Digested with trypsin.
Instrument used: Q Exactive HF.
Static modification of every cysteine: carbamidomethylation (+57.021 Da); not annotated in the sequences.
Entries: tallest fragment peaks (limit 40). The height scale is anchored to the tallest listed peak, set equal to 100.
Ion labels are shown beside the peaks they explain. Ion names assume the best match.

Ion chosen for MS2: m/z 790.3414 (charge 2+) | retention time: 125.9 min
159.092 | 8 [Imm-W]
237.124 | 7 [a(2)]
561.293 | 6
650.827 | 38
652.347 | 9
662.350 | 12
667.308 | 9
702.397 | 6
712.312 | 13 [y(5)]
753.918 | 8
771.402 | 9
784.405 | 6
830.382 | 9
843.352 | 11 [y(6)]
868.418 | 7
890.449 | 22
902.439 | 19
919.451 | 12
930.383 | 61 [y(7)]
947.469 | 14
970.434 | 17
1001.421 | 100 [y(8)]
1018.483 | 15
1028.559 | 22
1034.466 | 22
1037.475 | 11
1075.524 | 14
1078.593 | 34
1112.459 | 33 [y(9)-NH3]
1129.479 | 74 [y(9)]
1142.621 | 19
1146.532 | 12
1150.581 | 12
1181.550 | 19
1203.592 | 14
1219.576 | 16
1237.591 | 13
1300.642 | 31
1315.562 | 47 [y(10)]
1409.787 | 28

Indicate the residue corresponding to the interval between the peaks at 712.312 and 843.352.
gap=131.040; residue=methionine (M); residue mass=131.040

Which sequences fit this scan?
TYWQASMFCTER
Confidence: confident
Probably mixed in: LSGVQDGHQDISLLYTEPGAGQTHTAASFR (4+), giving y(6) 652.347, y(8) 890.449, b(10) 1037.475, y(12) 1203.592, b(12) 1237.591, y(13) 1300.642